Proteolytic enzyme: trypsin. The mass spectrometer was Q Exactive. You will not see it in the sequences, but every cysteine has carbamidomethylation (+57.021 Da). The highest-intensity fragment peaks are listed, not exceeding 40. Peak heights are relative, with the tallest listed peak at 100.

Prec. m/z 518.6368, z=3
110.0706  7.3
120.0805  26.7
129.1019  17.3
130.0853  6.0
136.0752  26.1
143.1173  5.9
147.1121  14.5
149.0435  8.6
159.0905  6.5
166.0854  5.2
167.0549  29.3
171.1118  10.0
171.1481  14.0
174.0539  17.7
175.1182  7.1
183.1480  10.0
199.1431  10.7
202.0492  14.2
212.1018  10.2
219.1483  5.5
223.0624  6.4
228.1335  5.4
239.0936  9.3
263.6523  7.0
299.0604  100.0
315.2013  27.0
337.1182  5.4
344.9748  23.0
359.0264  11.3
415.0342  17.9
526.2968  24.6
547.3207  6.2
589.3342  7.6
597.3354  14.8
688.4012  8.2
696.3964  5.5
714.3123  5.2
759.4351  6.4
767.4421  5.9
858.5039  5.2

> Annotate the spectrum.
mz,ion
147.1121,y1
315.2013,y3
526.2968,y5
263.6523,y5(2+)
597.3354,y6
696.3964,y7
767.4421,y8
589.3342,b5
688.4012,b6
858.5039,b8
129.1019,y1-18
130.0853,y1-17
219.1483,a2
120.0805,immonium F

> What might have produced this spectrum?
VFDKVVVAVAPNPAK
Probability: 99%
Also possible: none close

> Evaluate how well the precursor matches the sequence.
Error -5.9 ppm vs. calculated m/z 518.6398.

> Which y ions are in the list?
y1, y3, y5, y6, y7 and y8.

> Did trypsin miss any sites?
1 altogether: after K4.